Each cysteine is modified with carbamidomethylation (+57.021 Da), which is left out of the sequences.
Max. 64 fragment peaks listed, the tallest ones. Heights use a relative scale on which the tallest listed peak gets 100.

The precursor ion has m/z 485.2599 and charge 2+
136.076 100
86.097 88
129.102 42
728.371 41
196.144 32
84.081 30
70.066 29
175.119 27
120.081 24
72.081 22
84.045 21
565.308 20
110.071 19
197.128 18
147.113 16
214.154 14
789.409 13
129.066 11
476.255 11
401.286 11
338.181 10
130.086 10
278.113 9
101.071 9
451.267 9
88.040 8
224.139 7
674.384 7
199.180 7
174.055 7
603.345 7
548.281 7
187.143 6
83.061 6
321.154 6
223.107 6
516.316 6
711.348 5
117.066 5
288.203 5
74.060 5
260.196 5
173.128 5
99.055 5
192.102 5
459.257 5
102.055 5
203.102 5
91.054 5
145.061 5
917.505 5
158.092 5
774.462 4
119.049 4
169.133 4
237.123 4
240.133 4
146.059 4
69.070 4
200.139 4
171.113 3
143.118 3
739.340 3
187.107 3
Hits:
* QIYNLYR - 0.50
* QLYNIYR - 0.50
Mass alone cannot separate the I and L versions.
Neutral mass: 968.505 Da
Fragment ions, assuming the first:
y1	175.119
y2	338.181
y3	451.267
y4	565.308
y5	728.371
y1-NH3	158.092
y2-NH3	321.154
y4-NH3	548.281
y5-NH3	711.348
b2-H2O	224.139
a1	101.071
a2	214.154
prec-H2O²⁺	476.255
internal-YN	278.113
Q-NH3 immonium	84.045
L/I immonium	86.097
Y immonium	136.076

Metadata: Source species: Mytilus edulis. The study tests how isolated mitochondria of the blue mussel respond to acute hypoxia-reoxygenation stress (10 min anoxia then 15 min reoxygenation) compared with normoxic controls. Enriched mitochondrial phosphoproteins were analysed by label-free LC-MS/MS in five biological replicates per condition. The sample: material: digestive gland mitochondria; extract: phosphoprotein enrichment; treatment: hypoxia-reoxygenation (10 min anoxia, 15 min reoxygenation). Proteolysis: trypsin. Source instrument: Q Exactive.